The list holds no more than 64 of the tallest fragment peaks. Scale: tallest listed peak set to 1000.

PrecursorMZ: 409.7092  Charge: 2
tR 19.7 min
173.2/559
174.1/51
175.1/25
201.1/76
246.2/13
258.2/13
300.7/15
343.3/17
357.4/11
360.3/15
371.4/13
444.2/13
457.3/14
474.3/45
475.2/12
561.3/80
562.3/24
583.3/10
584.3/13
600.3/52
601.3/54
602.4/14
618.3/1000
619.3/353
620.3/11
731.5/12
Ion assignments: 246.2 (y2), 360.3 (y3), 474.3 (y4), 561.3 (y5), 618.3 (y6), 201.1 (b2), 600.3 (y6-18), 601.3 (y6-17), 173.2 (a2), 475.2 (y4 iso1), 562.3 (y5 iso1), 602.4 (y6-17 iso1), 619.3 (y6 iso1)
Matches:
1. SLGSNNAR	almost certain
Modified residues: none
Mass error: -0.5 ppm
Matched intensity: 91%
Cleavages seen: 5 of 7
Order taken from the database: S1-L2, A7-R8

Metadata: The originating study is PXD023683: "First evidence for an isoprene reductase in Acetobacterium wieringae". Pooled cell aggregates bead-beaten, 30 kDa filter washed, FASP with DTT/iodoacetamide and trypsin; nanoLC C18 30 min gradient, Orbitrap Fusion Lumos positive ESI data-dependent acquisition, label-free. Experimental condition: organism: enrichment culture (Acetobacterium wieringae and Comamonas sp.); material: cells; medium: H2/bicarbonate minimal medium; treatment: no isoprene; time: 10 days. Proteolysis was carried out with trypsin. For these measurements the instrument was Orbitrap Fusion Lumos and fragmentation was done by HCD. Fragment tolerance: 0.5 m/z.